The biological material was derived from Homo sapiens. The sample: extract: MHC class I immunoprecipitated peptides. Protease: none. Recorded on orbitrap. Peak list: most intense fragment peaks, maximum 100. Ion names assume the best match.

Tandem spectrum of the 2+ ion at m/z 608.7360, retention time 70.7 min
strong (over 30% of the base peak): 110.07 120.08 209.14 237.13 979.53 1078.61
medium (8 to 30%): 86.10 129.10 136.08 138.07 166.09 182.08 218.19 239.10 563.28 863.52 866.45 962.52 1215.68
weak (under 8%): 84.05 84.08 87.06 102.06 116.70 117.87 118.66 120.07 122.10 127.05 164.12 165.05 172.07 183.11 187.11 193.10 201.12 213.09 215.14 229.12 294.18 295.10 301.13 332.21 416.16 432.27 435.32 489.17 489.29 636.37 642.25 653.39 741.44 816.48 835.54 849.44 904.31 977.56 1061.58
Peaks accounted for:
mz,ion
166.09,y1
301.13,b2
416.16,b3
642.25,b5
904.31,b7
489.17,int. DPEM[+15.9949]
84.05,imm E-18
102.06,imm E
110.07,imm H
120.08,imm F
136.08,imm Y
Possible identities:
1. YHDPEM[+15.9949]DFF [0.98]
Calculated mass: 1215.4543 Da
Error: +2.6 ppm
Intensity explained: 27%
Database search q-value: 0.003
Protein: Small subunit processome component 20 homolog (UTP20, O75691)
Location: 1567-1575
Organism: Homo sapiens